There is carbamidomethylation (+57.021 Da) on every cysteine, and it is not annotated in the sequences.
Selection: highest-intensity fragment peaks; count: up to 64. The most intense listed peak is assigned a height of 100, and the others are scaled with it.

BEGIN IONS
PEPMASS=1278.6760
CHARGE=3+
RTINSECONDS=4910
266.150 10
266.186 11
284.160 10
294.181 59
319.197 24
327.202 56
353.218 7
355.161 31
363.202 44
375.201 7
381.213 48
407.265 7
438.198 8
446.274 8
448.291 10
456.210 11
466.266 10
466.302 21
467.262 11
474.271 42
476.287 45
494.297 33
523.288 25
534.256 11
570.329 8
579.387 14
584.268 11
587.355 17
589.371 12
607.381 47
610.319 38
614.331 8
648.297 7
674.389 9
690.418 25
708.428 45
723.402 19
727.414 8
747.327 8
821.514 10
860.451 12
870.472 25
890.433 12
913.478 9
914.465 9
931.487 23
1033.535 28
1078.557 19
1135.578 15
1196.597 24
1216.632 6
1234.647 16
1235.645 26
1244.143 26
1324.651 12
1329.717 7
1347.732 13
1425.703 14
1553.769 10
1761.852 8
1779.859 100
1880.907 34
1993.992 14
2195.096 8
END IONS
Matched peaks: 319.20 (y3 +TAK) | 466.27 (y4 +F) | 523.29 (y5 +G) | 610.32 (y6 +S) | 723.40 (y7 +L) | 870.47 (y8 +F) | 1033.54 (y9 +Y) | 1196.60 (y10 +Y) | 1324.65 (y11 +Q) | 1425.70 (y12 +T) | 1553.77 (y13 +Q) | 1779.86 (y15 +PE) | 890.43 (y15^2) | 1880.91 (y16 +T) | 1993.99 (y17 +L) | 1244.14 (y22^2) | 327.20 (b3 +NVI) | 474.27 (b4 +F) | 587.36 (b5 +L) | 674.39 (b6 +S) | 860.45 (b8 +AD) | 931.49 (b9 +A) | 1078.56 (b10 +F) | 1135.58 (b11 +G) | 1234.65 (b12 +V) | 1347.73 (b13 +L) | 1761.85 (y15-18) | 570.33 (b5-17) | 727.41 (b7-18) | 913.48 (b9-18) | 914.47 (b9-17) | 1216.63 (b12-18) | 1329.72 (b13-18) | 446.27 (a4) | 266.15 (int PVS-18) | 284.16 (int PVS) | 294.18 (int PPV) | 355.16 (int PEQ) | 375.20 (int AFGV) | 381.21 (int PPVS) | 407.27 (int VLPP) | 456.21 (int TPEQ) | 494.30 (int PPVSI) | 584.27 (int PEQTQ) | 607.38 (int PPVSIL) | 747.33 (int PEQTQY)
Best hit: NVIFLSADAFGVLPPVSILTPEQTQYYFLSGFTAK
Certainty: 0.99
Chemical formula: C183H273N39O51
Precursor error: +2.5 ppm
Share of listed intensity explained: 75%
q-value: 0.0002
Stretches of unproven order: N1-I3, A7-D8, P14-I18, P21-E22, T33-K35

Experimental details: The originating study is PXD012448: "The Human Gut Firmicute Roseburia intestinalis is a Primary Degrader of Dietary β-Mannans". Sample from Roseburia intestinalis L1-82. Protease: trypsin. Instrument = Q Exactive; fragmentation = HCD.